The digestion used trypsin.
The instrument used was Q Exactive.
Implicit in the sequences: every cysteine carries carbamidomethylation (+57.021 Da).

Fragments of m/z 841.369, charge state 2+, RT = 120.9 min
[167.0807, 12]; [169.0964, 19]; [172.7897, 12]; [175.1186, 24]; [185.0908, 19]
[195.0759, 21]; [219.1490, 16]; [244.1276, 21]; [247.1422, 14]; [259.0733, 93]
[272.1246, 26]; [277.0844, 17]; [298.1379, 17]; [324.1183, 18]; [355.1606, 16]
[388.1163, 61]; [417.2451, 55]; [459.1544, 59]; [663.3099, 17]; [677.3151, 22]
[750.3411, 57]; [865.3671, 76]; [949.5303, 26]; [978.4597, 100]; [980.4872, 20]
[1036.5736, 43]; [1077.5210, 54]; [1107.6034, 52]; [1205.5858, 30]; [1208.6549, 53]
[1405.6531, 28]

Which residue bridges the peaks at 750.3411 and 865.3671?
The separation is 115.0260, consistent with aspartate (D) at residue mass 115.0269.

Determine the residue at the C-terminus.
R (arginine).

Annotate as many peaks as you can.
175.1186  y1
259.0733  b2-H2O
277.0844  b2
388.1163  b3-H2O
417.2451  y3
459.1544  b4-H2O
663.3099  y5
750.3411  y6
865.3671  y7
978.4597  y8
1077.5210  y9
1205.5858  y10
1405.6531  y12

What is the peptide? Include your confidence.
#1 EM(ox)EAQVLDSMDLER (confidence 0.90)
Further peaks fit a co-eluting peptide: DGVTTTASGLQYEIVK (2+), giving b3 272.1246, y8 949.5303, y10 1107.6034, y11 1208.6549